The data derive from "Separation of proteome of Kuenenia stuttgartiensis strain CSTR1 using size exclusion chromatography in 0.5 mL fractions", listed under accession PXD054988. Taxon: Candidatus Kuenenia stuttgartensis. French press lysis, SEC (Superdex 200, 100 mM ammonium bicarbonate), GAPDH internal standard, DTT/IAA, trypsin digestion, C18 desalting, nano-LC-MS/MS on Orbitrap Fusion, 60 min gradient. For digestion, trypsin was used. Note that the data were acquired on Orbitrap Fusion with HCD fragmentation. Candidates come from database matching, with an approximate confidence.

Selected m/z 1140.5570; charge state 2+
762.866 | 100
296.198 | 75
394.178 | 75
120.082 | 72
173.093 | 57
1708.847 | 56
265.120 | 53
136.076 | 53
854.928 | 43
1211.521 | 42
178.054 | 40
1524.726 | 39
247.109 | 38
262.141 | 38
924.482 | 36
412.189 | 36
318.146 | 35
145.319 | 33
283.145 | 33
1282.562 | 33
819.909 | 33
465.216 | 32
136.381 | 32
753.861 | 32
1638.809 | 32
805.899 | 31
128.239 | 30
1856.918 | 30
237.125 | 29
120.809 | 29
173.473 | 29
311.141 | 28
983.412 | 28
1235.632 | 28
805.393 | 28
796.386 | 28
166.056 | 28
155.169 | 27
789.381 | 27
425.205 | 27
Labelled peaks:
b15++: 762.866
b3-H2O: 296.198
int FYT-H2O: 394.178
Imm-F: 120.082
b17: 1708.847
Imm-Y: 136.076
b17++: 854.928
b15: 1524.726
y3: 262.141
b9: 924.482
int FYT: 412.189
b15-H2O++: 753.861
b12: 1235.632
y4: 425.205
Proposed sequence: VTLIDGSTHPVDSSDLAFYTAA, 90%
PTMs: none | Chemical formula: C101H154N24O36 | Precursor error: +1.6 ppm | Cleavages seen: 6 of 21 | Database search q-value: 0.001 | Peptide ends: one end was not made by the enzyme | Residues whose order the peaks leave open: V1-H9, P10-D12, S13-D15, L16-A17, T20-A22